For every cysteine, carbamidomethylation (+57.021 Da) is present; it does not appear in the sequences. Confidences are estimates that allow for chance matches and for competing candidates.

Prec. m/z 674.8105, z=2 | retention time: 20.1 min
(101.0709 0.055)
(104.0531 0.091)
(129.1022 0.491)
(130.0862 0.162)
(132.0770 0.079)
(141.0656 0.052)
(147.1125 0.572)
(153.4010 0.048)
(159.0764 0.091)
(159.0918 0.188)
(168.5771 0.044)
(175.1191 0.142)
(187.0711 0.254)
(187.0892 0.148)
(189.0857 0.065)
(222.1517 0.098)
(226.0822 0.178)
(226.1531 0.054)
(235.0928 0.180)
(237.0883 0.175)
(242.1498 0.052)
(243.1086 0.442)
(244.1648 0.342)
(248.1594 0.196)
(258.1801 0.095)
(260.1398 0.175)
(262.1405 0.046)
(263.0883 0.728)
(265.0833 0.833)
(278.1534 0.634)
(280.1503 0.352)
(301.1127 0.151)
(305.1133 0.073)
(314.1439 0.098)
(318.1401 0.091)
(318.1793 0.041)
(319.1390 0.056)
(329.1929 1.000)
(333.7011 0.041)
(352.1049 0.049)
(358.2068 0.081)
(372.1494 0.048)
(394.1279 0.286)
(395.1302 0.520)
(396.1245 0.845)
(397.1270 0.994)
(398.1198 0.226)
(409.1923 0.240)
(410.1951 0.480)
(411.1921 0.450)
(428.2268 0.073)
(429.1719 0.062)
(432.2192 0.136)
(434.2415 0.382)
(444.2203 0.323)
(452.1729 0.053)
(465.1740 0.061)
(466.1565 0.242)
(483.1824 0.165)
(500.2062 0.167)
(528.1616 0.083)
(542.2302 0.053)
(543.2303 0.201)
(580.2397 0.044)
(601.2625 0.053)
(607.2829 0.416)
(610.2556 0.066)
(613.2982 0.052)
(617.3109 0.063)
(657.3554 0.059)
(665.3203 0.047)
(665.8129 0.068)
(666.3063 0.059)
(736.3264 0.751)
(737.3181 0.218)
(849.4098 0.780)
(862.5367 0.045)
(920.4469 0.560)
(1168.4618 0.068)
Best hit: GENQAIEYN[Deamidated]GPR, probability 99%
Mass error: +0.7 ppm
Cleavages seen: 9 of 11
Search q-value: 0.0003
Precursor neutral mass: 1347.606 Da
Fragment assignments: y_3 = 329.1929; y_7 = 849.4098; y_6 = 736.3264; y_8 = 920.4469; y_5 = 607.2829; y_4 = 444.2203; b_2 = 187.0711; b_5 = 500.2062; b_5-NH3 = 483.1824; b_3 = 301.1127; y_1 = 175.1191; int(NQA) = 314.1439; a_2 = 159.0764; b_4 = 429.1719; imm. Q = 101.0709; b_6 = 613.2982; int(ENQ) = 372.1494

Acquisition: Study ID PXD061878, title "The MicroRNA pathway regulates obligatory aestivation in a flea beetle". The biological source of the sample is Psylliodes chrysocephalus. Sample details: material: whole body, adult females (pool of 4). Digestion enzyme: trypsin. Fragmentation was carried out by HCD, with Q Exactive as the instrument.